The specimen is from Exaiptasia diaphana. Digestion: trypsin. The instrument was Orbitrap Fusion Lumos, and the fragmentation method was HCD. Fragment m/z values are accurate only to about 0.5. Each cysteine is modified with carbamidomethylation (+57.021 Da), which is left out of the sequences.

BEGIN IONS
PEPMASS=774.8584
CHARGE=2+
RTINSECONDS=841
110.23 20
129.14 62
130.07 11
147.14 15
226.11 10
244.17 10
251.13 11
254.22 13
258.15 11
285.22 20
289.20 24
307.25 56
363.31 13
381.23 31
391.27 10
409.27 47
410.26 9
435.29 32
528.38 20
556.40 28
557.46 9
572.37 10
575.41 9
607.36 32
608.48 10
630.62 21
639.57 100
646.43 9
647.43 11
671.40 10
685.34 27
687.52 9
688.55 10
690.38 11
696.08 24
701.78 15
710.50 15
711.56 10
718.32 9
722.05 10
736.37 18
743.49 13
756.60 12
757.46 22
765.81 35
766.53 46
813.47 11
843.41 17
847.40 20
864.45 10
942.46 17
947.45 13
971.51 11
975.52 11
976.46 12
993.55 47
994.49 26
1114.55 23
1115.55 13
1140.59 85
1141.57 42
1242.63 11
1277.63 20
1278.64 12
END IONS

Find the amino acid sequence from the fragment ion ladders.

The precursor at m/z 774.8584, charge 2+, has a neutral mass of 1547.702 Da.

y series (read from the C-terminus; start 19.018, water plus a proton):
y1 147.14: +128.12 = K/Q
y2 307.25: +160.11 = C(+57.02)
y3 435.29: +128.04 = K/Q
y5 607.36: +172.07 = a gap that may be A + T, or D + G (this step gives no order)
y6 736.37: +129.01 = E
y7 864.45: +128.08 = K/Q
y8 993.55: +129.10 = E
y9 1140.59: +147.04 = F
y10 1277.63: +137.04 = H
From the final y ion to the full peptide (MH+): 271.08 = a gap that may be D + R (this step gives no order)

b series, reading in from the N-terminus, initial value a proton (1.007):
b ion 409.27: +408.26 = a gap that this step does not resolve
b ion 556.40: +147.13 = F
b ion 685.34: +128.94 = E
b ion 813.47: +128.13 = K/Q
b ion 942.46: +128.99 = E
b ion 1114.55: +172.09 = a gap that may be A + T, or D + G (this step gives no order)
b ion 1242.63: +128.08 = K/Q
Subtract the last b ion from the whole peptide (MH+, less water): 288.07 = a gap that may be C(+57.02) + K/Q (this step gives no order)

Sequence with mass gaps: [gap 271.08]HFE(K/Q)E[gap 172.09](K/Q)C(K/Q).

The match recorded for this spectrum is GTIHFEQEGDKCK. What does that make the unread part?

271.08: GTI, 271.153 by calculation
172.09: GD, 172.048 by calculation
Whole peptide: calculated 1547.704 Da, measured 1547.702.

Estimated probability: 99%
Identified fragments:
ion	m/z
imm. H	110.23
y1-H2O	129.14
y1	147.14
a3	244.17
b3-H2O	254.22
y2-H2O	289.20
y2	307.25
a4	381.23
b4-H2O	391.27
b4	409.27
b4 isotope	410.26
y3	435.29
a5	528.38
b5	556.40
b5 isotope	557.46
y5	607.36
y5 isotope	608.48
y10 2+	639.57
b6	685.34
y11 2+	696.08
y6	736.37
p-H2O 2+	765.81
b7	813.47
y7-NH3	847.40
y7	864.45
b8	942.46
a9	971.51
y8-H2O	975.52
y8-NH3	976.46
y8	993.55
y8 isotope	994.49
b10	1114.55
b10 isotope	1115.55
y9	1140.59
y9 isotope	1141.57
b11	1242.63
y10	1277.63
y10 isotope	1278.64